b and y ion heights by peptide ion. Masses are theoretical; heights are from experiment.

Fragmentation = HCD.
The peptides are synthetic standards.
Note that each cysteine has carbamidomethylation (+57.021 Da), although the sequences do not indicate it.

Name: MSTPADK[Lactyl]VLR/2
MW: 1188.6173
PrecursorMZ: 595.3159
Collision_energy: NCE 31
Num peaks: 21
175.119 100 y1
219.080 9 b2
288.203 21 y2
320.127 9 b3
351.711 2 y5++
387.229 1 y6++
387.271 4 y3
402.184 2 b7++
435.756 100 y7++
451.718 3 b8++
486.280 8 y8++
488.217 3 b5
587.388 21 y4
603.244 1 b6
702.414 19 y5
773.452 21 y6
870.504 90 y7
902.429 2 b8
971.552 10 y8
1015.513 1 b9
1058.584 14 y9

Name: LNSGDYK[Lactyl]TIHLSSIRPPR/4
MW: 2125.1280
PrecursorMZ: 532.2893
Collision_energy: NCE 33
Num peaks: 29
175.119 14 y1
228.134 15 b2
315.166 2 b3
354.877 4 y9+++
363.224 2 y6++
369.224 8 y3
406.741 8 y7++
426.254 2 y11+++
463.283 17 y8++
492.960 14 y12+++
531.812 50 y9++
547.314 19 y13+++
585.656 10 y14+++
586.644 1 b15+++
588.354 31 y10++
604.664 11 y15+++
633.674 19 y16+++
638.878 100 y11++
651.346 1 b17+++
671.689 2 y17+++
701.354 1 b12++
725.442 1 y6
738.936 52 y12++
812.474 6 y7
820.468 22 y13++
877.981 9 y14++
906.492 15 y15++
925.558 2 y8
950.008 3 y16++

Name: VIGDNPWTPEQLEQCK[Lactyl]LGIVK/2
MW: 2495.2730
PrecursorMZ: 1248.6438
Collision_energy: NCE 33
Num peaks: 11
147.113 46 y1
213.160 38 b2
246.181 46 y2
270.181 29 b3
359.265 19 y3
385.208 20 b4
416.287 100 y4
499.251 38 b5
529.371 51 y5
729.487 37 y6
883.431 46 b8